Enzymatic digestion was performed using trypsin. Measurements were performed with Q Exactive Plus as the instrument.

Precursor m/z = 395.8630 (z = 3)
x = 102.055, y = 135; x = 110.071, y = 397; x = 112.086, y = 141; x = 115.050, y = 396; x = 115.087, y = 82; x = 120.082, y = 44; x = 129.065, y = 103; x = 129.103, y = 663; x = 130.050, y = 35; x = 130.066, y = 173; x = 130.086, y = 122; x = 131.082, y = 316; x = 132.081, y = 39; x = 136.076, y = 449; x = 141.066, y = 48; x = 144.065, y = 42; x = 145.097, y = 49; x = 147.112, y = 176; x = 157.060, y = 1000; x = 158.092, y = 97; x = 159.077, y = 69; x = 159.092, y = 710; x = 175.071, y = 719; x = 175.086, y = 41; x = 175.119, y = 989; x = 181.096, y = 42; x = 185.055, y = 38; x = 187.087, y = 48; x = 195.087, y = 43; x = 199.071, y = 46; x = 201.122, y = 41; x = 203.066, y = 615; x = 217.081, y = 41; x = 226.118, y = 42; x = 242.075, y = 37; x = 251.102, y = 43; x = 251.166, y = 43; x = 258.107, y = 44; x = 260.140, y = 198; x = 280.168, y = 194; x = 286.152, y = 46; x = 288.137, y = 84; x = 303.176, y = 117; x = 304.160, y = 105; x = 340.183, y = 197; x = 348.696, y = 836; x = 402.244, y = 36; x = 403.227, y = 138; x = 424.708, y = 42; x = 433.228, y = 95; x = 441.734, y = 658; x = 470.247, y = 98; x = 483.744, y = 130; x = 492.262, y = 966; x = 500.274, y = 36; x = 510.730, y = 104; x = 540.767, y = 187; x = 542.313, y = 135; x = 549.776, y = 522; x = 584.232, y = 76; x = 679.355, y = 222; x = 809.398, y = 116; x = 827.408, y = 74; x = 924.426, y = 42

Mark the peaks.
y1 175.119, y2 304.160, y3 403.227, y4 2+ 280.168, y5 2+ 348.696, y6 2+ 441.734, y7 2+ 492.262, y8 2+ 549.776, b2 203.066, y1-NH3 158.092, y2-H2O 286.152, y4-NH3 542.313, y5-NH3 679.355, y5-NH3 2+ 340.183, y6-NH3 2+ 433.228, y7-NH3 2+ 483.744, y8-H2O 2+ 540.767, b2-H2O 185.055, a2 175.071, int(DT-H2O) 199.071, int(DT) 217.081, imm. E 102.055, imm. H 110.071, imm. R-NH3 112.086, imm. W 159.092

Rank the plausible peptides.
SDTWHRVER, 0.99

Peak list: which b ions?
b2.

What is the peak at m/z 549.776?
At m/z 549.776 the ion is y8 2+, which denotes the last 8 residues (DTWHRVER), charge 2+.

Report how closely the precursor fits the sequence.
Theoretical m/z = 395.8635, thus error = -1.3 ppm.

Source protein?
17.4 kDa class I heat shock protein (HSP17.4A, P19036), residues 98 to 106 (other genes whose proteins hold it: 1).